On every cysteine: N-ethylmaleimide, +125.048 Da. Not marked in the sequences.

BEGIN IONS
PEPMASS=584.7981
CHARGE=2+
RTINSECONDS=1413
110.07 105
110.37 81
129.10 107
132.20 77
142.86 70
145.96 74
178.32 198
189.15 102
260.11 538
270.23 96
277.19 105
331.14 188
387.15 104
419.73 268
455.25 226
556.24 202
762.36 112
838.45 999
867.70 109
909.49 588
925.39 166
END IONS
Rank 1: MQAPSAHGTLR
Probability correct: 60%
Identified fragments: {"H immonium": 110.07, "b2": 260.11, "b3": 331.14, "y8^2": 419.73, "y9^2": 455.25, "y8": 838.45, "y9": 909.49}

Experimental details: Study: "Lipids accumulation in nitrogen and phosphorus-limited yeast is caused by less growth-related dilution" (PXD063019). Species in the dataset: Yarrowia lipolytica and Rhodotorula toruloides. Sample details: strain: IFO0880; material: cells; method: label-free data-dependent acquisition, Orbitrap Fusion Lumos. Digest: trypsin. Fragmentation used: HCD.